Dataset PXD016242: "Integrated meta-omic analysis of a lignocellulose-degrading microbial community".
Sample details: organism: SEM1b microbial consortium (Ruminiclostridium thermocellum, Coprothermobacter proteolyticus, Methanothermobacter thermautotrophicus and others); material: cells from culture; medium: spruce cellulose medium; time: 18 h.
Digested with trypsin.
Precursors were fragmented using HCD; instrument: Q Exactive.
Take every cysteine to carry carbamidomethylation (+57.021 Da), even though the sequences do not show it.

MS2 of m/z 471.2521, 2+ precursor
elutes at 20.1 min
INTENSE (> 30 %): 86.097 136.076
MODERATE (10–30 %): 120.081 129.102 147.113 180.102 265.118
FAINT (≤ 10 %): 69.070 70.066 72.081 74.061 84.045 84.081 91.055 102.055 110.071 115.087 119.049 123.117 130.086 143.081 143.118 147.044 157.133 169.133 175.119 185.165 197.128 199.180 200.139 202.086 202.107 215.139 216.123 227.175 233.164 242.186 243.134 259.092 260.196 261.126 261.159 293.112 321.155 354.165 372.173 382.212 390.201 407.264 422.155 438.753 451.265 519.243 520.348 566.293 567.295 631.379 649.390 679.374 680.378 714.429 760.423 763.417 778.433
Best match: YEEIFLK, tentative; YEELLFK, tentative
Observed mass: 940.490 Da
Assignments (best match):
84.045 → immonium E-H2O
84.081 → immonium K-NH3
86.097 → immonium L/I
102.055 → immonium E
120.081 → immonium F
129.102 → y1-H2O
130.086 → y1-NH3
136.076 → immonium Y
147.113 → y1
215.139 → int(EI-CO)
233.164 → int(IF-CO)
242.186 → y2-H2O
243.134 → int(EI)
259.092 → int(EE)
260.196 → y2
261.159 → int(IF)
265.118 → a2
293.112 → b2
354.165 → int(EEI-H2O)
372.173 → int(EEI)
390.201 → int(EIF)
407.264 → y3
422.155 → b3
519.243 → int(EEIF)
520.348 → y4
631.379 → y5-H2O
649.390 → y5
760.423 → y6-H2O
778.433 → y6